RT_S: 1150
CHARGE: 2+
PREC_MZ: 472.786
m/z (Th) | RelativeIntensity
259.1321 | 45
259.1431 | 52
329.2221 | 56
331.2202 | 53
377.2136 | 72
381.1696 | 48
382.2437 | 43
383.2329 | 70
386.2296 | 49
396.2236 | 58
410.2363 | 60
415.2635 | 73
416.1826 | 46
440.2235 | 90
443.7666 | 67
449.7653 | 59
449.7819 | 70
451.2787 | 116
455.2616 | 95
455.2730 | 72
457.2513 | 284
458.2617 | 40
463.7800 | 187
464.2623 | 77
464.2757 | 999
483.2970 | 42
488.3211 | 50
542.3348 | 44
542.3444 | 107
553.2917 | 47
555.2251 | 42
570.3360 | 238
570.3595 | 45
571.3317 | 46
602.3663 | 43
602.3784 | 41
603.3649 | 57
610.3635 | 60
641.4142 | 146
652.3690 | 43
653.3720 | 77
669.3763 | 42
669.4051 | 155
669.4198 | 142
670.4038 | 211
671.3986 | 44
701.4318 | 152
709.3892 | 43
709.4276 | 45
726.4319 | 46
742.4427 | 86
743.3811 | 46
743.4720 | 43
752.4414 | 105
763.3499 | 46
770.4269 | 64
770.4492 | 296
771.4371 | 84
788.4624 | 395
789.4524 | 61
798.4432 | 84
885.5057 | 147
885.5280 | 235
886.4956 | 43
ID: RSVNIVTR
How sure: 99%
Mods: none; Formula: C39H73N15O12; Theoretical neutral mass: 943.5563 Da; Bonds covered: 7 of 7; Source protein: Tetratricopeptide repeat protein (NEF87_002794, A0ABY6HSM3); Residues: 361-368; Organism: Candidatus Lokiarchaeum
Labelled peaks:
488.3211,y4
602.3663,y5
701.4318,y6
788.4624,y7
457.2513,b4
570.3360,b5
669.4051,b6
770.4492,b7
259.1431,y2-NH3
771.4371,y7-NH3
440.2235,b4-NH3
752.4414,b7-H2O
377.2136,b7-NH3²⁺
542.3444,a5
641.4142,a6
463.7800,precursor-H2O²⁺
464.2757,precursor-NH3²⁺

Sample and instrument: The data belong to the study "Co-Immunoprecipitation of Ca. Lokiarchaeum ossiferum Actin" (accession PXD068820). Sample origin: Candidatus Lokiarchaeum ossiferum. Sample conditions: material: formaldehyde-crosslinked cell lysate; treatment: anti-Lokiactin antibody pull-down; extract: immunoprecipitation, on-bead digest. Protein digestion was performed with trypsin. The mass spectrometer used for acquisition was timsTOF HT.